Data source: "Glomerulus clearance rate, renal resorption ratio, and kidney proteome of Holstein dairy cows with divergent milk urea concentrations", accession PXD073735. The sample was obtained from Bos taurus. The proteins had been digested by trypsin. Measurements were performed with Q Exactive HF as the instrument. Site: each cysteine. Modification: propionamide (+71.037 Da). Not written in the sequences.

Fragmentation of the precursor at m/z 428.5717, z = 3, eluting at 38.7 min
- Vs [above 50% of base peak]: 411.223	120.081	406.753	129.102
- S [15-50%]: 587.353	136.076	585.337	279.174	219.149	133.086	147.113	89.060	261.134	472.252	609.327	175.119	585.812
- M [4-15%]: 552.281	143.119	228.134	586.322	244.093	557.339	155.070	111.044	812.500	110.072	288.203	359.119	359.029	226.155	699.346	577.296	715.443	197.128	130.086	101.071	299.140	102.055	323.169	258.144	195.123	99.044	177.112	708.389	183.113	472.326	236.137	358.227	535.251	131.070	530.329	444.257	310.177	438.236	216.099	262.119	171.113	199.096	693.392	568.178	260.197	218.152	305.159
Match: INEDPKDALLR
Estimated confidence: confident, 99%
Molecular formula: C55H94N16O19; Calculated mass: 1282.6881 Da; Precursor error: +4.0 ppm; Share of listed intensity explained: 20%; Cleavages seen: 8 of 10; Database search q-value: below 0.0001
Explained peaks:
y7²⁺	406.753
y5	587.353
y1	175.119
y10²⁺	585.812
b2	228.134
y7	812.500
y2	288.203
y10-NH3²⁺	577.296
y6	715.443
imm. E	102.055
y4	472.326
y6²⁺	358.227
Apparently also in the isolation window: LRDSLFNYQK, 3+, precursor 428.56. Ions: y1 147.113, y3 438.236, b4 472.252, y4 552.281, b5 585.337, y5 699.346